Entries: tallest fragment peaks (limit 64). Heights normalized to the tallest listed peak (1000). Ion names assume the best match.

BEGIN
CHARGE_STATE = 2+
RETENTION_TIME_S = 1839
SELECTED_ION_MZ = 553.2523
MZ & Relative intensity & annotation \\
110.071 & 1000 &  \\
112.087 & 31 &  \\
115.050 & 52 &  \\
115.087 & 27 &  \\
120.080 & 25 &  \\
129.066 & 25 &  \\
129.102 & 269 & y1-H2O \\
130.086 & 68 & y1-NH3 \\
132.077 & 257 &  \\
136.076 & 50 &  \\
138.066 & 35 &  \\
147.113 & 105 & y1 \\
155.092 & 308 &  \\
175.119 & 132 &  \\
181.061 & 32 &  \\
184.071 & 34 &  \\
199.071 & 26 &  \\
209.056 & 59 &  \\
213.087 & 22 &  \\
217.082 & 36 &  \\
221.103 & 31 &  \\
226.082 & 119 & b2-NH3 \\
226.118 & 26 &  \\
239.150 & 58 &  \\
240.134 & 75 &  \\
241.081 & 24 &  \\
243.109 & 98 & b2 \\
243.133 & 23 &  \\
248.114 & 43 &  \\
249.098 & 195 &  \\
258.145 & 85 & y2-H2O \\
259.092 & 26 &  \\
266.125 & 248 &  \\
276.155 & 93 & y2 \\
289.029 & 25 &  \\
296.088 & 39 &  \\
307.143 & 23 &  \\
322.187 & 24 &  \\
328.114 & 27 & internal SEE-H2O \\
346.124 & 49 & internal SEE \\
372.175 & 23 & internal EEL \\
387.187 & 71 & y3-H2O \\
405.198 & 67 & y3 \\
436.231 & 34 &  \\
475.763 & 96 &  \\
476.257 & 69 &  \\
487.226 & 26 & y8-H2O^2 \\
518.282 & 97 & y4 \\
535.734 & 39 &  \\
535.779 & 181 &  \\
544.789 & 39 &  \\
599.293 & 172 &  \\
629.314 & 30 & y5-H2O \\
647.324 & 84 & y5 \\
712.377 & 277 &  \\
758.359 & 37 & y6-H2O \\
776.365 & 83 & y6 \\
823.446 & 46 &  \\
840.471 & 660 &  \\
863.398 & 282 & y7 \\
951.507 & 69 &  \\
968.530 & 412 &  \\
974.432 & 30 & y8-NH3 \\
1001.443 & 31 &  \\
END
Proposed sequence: NQSEELEEK
Est. probability: 99%
Formula: C44H72N12O21 | Calculated mass: 1104.4935 Da | Precursor error: -3.1 ppm | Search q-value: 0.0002 | Observed mass: 1104.490 Da | Termini: one end was not made by the enzyme

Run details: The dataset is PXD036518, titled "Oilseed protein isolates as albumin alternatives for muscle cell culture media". Experimental condition: organism: Glycine max; material: soybean protein isolate; extract: alkaline extraction, acid precipitation, soluble at pH 7.2, ultrafiltration 3 kDa. The protein sample was treated with trypsin for digestion. Acquisition: HCD on Orbitrap Exploris 480.